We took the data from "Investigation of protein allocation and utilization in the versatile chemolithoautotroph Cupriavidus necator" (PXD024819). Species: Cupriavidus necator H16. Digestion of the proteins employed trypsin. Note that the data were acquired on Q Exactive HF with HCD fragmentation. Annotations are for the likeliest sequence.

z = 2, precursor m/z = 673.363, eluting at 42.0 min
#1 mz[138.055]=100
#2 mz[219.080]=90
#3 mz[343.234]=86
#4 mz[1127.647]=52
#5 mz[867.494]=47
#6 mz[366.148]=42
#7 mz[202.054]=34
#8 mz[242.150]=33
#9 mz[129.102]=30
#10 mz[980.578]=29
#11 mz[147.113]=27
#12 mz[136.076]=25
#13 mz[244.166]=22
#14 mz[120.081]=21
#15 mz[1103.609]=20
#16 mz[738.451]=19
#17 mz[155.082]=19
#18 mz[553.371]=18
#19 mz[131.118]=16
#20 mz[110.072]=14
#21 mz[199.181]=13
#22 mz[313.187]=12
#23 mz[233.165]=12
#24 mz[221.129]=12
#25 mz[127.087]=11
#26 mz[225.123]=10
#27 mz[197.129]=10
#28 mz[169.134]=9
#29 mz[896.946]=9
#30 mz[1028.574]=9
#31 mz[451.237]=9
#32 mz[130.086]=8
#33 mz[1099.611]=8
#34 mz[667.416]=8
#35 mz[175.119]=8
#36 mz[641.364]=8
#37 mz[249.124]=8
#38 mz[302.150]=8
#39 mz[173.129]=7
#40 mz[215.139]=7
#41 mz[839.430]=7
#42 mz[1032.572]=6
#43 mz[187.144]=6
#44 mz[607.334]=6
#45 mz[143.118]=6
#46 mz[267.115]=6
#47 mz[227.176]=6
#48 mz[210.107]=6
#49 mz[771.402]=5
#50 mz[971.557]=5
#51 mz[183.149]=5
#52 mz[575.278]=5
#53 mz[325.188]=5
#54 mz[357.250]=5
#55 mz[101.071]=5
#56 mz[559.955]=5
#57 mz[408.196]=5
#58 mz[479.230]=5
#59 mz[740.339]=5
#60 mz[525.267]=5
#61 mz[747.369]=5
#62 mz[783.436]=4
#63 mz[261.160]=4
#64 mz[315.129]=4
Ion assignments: 120.081 [Imm-F], 129.102 [y1-H2O], 130.086 [y1-NH3], 147.113 [y1], 155.082 [b2-CH4SO], 169.134 [int PV-CO], 197.129 [int PV], 219.080 [b2], 233.165 [int FI-CO], 261.160 [int FI], 302.150 [b3-CH4SO], 315.129 [int EAN], 325.188 [int NPI], 343.234 [y3], 366.148 [b3], 408.196 [int M(+15.99)FI], 451.237 [a4], 479.230 [b4], 553.371 [y5], 641.364 [prec-CH4SO^2], 667.416 [y6], 738.451 [y7], 867.494 [y8], 980.578 [y9], 1127.647 [y10]
Top candidate: AM(+15.99)FIEANPIPVK (99%)
Elemental formula: C62H100N14O17S
Monoisotopic mass: 1344.7112 Da
Bond coverage: 8 of 11
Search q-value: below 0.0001
Precursor neutral mass: 1344.711 Da
Order not fixed by the main ion series: A1-M2, P8-I9, P10-V11